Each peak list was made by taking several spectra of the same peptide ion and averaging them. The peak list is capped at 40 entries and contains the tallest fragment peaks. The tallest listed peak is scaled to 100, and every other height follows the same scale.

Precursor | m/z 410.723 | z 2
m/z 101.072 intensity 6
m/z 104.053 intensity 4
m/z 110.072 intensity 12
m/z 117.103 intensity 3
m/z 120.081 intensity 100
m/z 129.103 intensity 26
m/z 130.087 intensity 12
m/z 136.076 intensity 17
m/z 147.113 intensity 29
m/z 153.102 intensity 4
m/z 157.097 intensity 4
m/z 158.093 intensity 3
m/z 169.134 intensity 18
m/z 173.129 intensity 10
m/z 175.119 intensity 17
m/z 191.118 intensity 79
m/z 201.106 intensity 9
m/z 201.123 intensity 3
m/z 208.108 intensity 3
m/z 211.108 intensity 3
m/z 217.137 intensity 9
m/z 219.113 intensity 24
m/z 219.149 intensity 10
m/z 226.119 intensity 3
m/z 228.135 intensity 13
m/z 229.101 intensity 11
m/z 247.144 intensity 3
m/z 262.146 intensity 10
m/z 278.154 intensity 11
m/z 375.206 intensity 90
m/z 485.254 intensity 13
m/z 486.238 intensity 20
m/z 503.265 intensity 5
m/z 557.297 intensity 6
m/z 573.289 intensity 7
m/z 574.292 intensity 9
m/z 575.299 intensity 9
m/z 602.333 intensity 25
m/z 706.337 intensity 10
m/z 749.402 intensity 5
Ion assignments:
147.11	y1 +K
278.15	y2 +M
375.21	y3 +P
503.27	y4 +Q
602.33	y5 +V
749.40	y6 +F
219.11	b2 +AF
129.10	y1-H2O
130.09	y1-NH3
485.25	y4-H2O
486.24	y4-NH3
191.12	a2
201.11	internal PM-CO
219.15	internal FV-CO
226.12	internal QP
228.14	internal VQ
229.10	internal PM
247.14	internal FV
101.07	Q immonium
104.05	M immonium
120.08	F immonium
Call: AFVQPMK
Confidence in the match: firm
PTMs: none
Chemical formula: C38H61N9O9S
Calculated mass: 819.4313 Da
Explained intensity: 76%
Cleavages seen: 6 of 6

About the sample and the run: Sample organism: Escherichia coli. Fragmented by HCD.